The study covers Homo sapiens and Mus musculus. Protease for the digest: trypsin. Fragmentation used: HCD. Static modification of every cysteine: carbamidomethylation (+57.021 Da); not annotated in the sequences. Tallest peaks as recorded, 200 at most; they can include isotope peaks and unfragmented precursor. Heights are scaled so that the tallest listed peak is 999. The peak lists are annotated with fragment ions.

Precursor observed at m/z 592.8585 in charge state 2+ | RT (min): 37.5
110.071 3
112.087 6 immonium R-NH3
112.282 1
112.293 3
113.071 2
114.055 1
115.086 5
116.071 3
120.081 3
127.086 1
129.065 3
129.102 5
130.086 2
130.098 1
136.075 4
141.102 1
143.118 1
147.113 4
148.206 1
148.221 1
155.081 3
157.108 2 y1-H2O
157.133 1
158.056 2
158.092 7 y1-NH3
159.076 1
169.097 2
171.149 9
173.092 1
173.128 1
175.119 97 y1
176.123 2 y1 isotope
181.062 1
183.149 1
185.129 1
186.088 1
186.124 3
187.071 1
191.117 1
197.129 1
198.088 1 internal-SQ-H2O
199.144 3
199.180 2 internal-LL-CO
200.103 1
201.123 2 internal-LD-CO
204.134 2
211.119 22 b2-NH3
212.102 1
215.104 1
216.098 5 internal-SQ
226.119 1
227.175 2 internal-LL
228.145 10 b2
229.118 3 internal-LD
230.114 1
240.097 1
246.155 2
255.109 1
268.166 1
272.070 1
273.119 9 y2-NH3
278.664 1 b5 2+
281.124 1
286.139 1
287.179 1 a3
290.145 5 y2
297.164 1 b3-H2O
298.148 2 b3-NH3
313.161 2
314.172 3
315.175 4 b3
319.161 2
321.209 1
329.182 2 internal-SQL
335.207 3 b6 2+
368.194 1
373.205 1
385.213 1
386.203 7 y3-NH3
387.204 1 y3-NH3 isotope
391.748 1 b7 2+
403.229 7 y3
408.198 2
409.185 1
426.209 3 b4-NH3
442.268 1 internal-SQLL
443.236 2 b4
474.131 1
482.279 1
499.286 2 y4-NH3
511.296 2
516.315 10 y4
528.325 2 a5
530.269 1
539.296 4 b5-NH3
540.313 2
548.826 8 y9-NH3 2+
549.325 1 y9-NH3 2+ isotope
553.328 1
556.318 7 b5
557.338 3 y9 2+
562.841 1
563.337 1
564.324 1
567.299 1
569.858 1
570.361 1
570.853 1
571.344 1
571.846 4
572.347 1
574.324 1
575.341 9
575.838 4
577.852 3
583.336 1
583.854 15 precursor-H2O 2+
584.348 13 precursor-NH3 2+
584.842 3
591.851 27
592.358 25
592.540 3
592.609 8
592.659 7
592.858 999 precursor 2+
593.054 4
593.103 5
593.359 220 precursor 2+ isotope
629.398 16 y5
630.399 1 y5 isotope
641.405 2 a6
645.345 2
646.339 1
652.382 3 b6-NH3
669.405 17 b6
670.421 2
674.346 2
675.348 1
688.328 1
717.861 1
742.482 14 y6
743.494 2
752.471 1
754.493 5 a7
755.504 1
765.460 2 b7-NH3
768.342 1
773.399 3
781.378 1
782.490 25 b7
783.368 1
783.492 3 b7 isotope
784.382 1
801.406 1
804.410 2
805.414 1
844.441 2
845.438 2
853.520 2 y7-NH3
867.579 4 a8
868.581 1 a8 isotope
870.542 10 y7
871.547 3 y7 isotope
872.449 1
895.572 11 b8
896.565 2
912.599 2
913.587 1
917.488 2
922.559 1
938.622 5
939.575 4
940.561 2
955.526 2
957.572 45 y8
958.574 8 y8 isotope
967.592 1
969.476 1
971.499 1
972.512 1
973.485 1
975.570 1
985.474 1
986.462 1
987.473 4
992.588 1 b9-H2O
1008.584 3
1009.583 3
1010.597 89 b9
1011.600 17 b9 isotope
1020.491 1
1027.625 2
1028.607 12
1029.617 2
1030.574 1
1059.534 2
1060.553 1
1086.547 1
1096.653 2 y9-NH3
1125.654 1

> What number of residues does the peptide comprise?
Peptide length = 10 residues.

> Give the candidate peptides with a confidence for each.
1) ARSQLLILDR (confident, 99%)
Likely co-fragmented peptide: GPLLEEQALSK, 2+, precursor 592.83. Ions: 147.113 -> y1, 155.081 -> b2, 268.166 -> b3, 804.410 -> y7, 917.488 -> y8, 1030.574 -> y9